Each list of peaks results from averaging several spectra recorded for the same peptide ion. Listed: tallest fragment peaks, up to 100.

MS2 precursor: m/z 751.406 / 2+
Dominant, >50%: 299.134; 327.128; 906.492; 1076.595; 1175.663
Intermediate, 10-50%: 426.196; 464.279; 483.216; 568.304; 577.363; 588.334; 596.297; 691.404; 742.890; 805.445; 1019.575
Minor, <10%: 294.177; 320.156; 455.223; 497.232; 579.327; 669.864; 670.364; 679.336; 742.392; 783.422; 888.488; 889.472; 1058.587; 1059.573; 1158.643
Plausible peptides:
1. YYVGLTNNLGLFK	99%
Mods: none
Chemical formula: C72H108N16O19
Explained intensity: 98%
Order taken from the database: G10-L11, F12-K13
Peaks accounted for: y(2) 294.177; y(4) 464.279; y(5) 577.363; y(6) 691.404; y(7) 805.445; y(8) 906.492; y(9) 1019.575; y(10) 1076.595; y(11) 1175.663; y(11)^2+ 588.334; y(12)^2+ 669.864; b(2) 327.128; b(3) 426.196; b(4) 483.216; b(5) 596.297; y(8)-H2O 888.488; y(8)-NH3 889.472; y(10)-H2O 1058.587; y(10)-NH3 1059.573; y(11)-NH3 1158.643; y(11)-H2O^2+ 579.327; b(6)-H2O 679.336; a(2) 299.134; a(4) 455.223; a(5) 568.304; precursor-H2O^2+ 742.392; YVG internal 320.156; y(12)^2+ isotope 670.364; precursor-H2O^2+ isotope 742.890

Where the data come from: The biological material was derived from Zea mays. Fragment ions were generated by CID.